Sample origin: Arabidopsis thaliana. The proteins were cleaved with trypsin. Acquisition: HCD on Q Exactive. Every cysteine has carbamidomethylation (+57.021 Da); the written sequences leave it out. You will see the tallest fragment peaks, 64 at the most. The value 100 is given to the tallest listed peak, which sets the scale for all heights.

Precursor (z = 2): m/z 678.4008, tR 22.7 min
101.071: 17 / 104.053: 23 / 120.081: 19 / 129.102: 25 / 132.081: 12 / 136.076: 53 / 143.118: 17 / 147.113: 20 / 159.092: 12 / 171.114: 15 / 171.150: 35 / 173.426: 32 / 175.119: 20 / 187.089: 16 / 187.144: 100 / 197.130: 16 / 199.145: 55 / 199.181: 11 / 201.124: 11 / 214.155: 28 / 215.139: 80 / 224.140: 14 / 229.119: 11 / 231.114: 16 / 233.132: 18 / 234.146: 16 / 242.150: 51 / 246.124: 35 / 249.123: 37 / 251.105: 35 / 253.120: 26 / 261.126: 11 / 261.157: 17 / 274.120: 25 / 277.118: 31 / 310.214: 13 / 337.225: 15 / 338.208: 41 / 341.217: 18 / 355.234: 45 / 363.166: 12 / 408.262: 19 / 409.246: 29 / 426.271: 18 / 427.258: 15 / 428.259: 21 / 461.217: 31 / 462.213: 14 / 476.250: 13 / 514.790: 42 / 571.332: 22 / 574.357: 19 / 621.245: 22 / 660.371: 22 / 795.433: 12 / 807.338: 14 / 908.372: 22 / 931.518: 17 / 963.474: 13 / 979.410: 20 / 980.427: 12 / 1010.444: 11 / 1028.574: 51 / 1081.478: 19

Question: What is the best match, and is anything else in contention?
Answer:
* TILPTQQGGLISK (prob. 0.99)

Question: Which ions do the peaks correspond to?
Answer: 101.071 immonium Q; 129.102 y1-H2O; 147.113 y1; 187.144 a2; 197.130 b2-H2O; 215.139 b2; 234.146 y2; 310.214 b3-H2O; 341.217 internal GGLI; 514.790 y10^2; 571.332 y11^2; 574.357 y6; 931.518 y9; 1028.574 y10

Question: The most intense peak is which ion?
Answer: The identity of the m/z 187.144 peak is a2: the first 2 residues (TI), charge 1+, minus CO.

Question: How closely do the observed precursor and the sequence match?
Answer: +3.7 ppm, based on a calculated m/z of 678.3983.